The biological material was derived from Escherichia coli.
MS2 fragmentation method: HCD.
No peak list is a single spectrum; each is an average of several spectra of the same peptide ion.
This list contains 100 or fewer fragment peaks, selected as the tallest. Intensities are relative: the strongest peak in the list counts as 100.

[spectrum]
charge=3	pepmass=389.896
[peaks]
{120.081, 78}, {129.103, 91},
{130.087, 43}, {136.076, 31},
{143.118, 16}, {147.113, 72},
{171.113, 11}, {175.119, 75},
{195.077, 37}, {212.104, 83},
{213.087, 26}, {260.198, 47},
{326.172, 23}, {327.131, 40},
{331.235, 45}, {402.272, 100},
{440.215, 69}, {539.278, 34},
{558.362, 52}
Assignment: NPDIVAGVAALK
Assignment confidence: near certain
Chemical formula: C52H90N14O16 | Theoretical neutral mass: 1166.6659 Da | Cleavages seen: 8 of 11 | Source protein: Coenzyme A biosynthesis bifunctional protein CoaBC (coaBC, P0ABQ0) | Taxon: Escherichia coli
Matched peaks:
129.10,y1-H2O
130.09,y1-NH3
143.12,internal VA-CO
147.11,y1
171.11,internal VA
195.08,b2-NH3
212.10,b2
213.09,internal PD
260.20,y2
326.17,internal PDI
327.13,b3
331.24,y3
402.27,y4
440.22,b4
558.36,y6